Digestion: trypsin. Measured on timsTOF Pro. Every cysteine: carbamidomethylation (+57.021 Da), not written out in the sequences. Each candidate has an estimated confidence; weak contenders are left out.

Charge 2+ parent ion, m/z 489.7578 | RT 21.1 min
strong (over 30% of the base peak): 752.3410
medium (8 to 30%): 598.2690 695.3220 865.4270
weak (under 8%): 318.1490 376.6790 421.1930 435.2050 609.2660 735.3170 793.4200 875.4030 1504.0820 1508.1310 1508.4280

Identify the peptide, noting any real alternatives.
LLGPYMER
Estimated probability: 99%
Alternatives: none

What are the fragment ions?
318.1490: GPY internal, 376.6790: y6²⁺, 435.2050: y3, 598.2690: y4, 695.3220: y5, 735.3170: y6-NH3, 752.3410: y6, 865.4270: y7

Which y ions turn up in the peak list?
y3, y4, y5, y6 and y7.

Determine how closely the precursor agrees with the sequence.
The deviation from the calculated m/z of 489.7575 is +0.6 ppm.

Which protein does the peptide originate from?
Rab GDP dissociation inhibitor (AM587_10009401, W2G5Z9), residues 392 to 399; the same sequence is also encoded elsewhere (other genes: 1).

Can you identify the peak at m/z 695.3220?
Ion: y5. m/z: 695.3220. Corresponds to the last 5 residues (PYMER), charge 1+.